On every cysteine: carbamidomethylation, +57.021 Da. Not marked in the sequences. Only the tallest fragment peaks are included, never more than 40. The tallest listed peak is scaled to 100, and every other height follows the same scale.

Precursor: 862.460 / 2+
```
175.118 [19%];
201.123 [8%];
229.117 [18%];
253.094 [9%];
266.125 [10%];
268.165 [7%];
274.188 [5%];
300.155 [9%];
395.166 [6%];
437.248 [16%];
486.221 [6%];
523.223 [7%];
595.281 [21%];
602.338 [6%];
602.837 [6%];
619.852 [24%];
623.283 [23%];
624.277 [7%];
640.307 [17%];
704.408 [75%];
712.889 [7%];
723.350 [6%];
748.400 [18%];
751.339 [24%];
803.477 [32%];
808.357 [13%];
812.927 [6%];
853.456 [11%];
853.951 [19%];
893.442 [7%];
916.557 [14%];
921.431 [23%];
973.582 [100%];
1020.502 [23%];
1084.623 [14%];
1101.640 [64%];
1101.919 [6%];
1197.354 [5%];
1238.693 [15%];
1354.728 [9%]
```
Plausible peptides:
1) VEAADHQGIVPAVYVR [high]
Modified residues: none
Elemental formula: C77H122N22O23
Matched intensity: 90%
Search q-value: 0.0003
Precursor neutral mass: 1722.905 Da
Stretches of unproven order: A4-D5, P11-V13
Peaks accounted for:
m/z 175.12: y1
m/z 201.12: a2
m/z 229.12: b2
m/z 253.09: internal DH
m/z 266.13: internal HQ
m/z 268.17: internal VPA
m/z 274.19: y2
m/z 300.16: b3
m/z 395.17: internal AADH
m/z 437.25: y3
m/z 486.22: b5
m/z 595.28: a6
m/z 619.85: y11^2+
m/z 623.28: b6
m/z 704.41: y6
m/z 712.89: y13^2+
m/z 748.40: y14^2+
m/z 751.34: b7
m/z 803.48: y7
m/z 808.36: b8
m/z 812.93: y15^2+
m/z 853.46: precursor-H2O^2+
m/z 853.95: precursor-NH3^2+
m/z 893.44: a9
m/z 916.56: y8
m/z 921.43: b9
m/z 973.58: y9
m/z 1020.50: b10
m/z 1084.62: y10-NH3
m/z 1101.64: y10
m/z 1238.69: y11

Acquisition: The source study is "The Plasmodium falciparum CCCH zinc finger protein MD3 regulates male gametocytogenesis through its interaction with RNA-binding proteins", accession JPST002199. The study asks how the CCCH zinc finger protein MD3 controls male gametocyte development in Plasmodium falciparum. Proximity labelling (BioID) of MD3 in gametocytes, followed by mass spectrometry of the biotinylated proteins, was used to map its interaction network. Recorded for this sample: organism: Plasmodium falciparum. Proteins were cut into peptides with trypsin. The peptide ions were fragmented by HCD.